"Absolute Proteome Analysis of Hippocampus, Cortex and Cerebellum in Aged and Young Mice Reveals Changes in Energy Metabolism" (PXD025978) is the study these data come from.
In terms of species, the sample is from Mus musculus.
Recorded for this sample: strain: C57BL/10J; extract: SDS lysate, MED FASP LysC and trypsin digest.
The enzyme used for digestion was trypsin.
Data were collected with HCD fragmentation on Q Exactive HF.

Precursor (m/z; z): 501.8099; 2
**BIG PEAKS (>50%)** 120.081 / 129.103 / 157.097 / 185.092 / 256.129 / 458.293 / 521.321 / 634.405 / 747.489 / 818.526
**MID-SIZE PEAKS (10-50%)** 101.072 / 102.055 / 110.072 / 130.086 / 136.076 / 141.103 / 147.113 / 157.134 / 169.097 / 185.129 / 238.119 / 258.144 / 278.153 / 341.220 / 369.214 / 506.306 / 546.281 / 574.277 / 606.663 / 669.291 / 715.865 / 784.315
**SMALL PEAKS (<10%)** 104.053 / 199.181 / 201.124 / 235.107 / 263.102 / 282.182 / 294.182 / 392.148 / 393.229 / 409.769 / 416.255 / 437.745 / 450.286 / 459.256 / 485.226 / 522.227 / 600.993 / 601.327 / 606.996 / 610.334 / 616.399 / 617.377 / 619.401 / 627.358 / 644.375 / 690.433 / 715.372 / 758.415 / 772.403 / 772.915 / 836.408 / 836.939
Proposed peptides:
1) SPALIARFK (confidence 99%)
Mods: none
Monoisotopic mass: 1001.6022 Da
Precursor error: +3.0 ppm
Share of listed intensity explained: 71%
Taxon: Mus musculus
Precursor neutral mass: 1001.605 Da
Specificity: one end was not made by the enzyme
Order not fixed by the main ion series: none
Matched peaks: 634.405 y5, 120.081 F immonium, 818.526 y7, 256.129 b3, 747.489 y6, 157.097 a2, 185.092 b2, 458.293 y8 2+, 129.103 y1-H2O, 521.321 y4, 147.113 y1, 157.134 int. AL-CO, 130.086 y1-NH3, 369.214 b4, 169.097 int. PA, 341.220 a4, 238.119 b3-H2O, 141.103 int. PA-CO, 185.129 int. AL, 282.182 int. PAL, 450.286 y3, 409.769 y7 2+, 617.377 y5-NH3, 294.182 y2